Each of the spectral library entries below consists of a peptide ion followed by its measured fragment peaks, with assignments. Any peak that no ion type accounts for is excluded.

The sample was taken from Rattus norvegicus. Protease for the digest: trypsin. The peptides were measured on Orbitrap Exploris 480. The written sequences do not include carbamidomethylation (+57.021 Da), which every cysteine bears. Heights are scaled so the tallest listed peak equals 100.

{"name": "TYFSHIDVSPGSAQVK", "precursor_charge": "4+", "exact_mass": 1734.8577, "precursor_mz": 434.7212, "mass": [120.081,129.102,136.076,147.113,237.123,246.181,265.118,357.214,366.177,372.167,445.277,453.209,485.251,532.309,589.330,686.382,786.381,864.389,963.456], "height": [61,41,45,23,100,8,13,5,14,13,11,12,7,15,23,16,6,22,6], "label": ["imm. F","y1-H2O","imm. Y","y1","a2","y2","b2","y3-NH3","b6-H2O²⁺","internal FSH","y4","internal SHID","y10-H2O²⁺","y5","y6","y7","b15-H2O²⁺","b7","b8"]}
P(correct): 0.99

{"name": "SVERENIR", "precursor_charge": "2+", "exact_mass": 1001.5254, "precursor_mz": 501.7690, "mass": [159.113,175.119,187.108,344.199,493.253,531.290,670.364,715.336,799.404], "height": [75,100,21,22,21,10,8,21,41], "label": ["a2","y1","b2","y5²⁺","prec-NH3²⁺","y4","y5-NH3","b6","y6-NH3"]}
P(correct): 0.99

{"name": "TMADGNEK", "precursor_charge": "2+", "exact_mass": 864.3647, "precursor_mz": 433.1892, "mass": [129.102,147.113,205.100,233.095,244.093,258.145,276.156,390.201,447.220,562.246,633.284], "height": [100,32,30,5,2,12,9,3,9,4,15], "label": ["y1-H2O","y1","a2","b2","internal ADG","y2-H2O","y2","y3","y4","y5","y6"]}
P(correct): 0.99

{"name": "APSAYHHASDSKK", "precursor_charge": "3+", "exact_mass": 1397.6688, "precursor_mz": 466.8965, "mass": [129.102,136.076,141.102,147.113,169.097,256.129,275.209,362.240,372.166,411.162,443.219,443.552,459.200,556.253,564.298,635.336,693.313,772.395,909.453,1072.516,1143.558,1230.588,1327.642], "height": [100,12,39,46,19,9,3,18,5,5,24,30,8,11,14,23,4,39,21,18,10,60,10], "label": ["y1-H2O","imm. Y","a2","y1","b2","b3","y2","y3","internal AYH","internal HASD","y12³⁺","y12³⁺ 13C","internal SAYH","internal PSAYH","y5","y6","internal PSAYHH","y7","y8","y9","y10","y11","y12"]}
P(correct): 0.99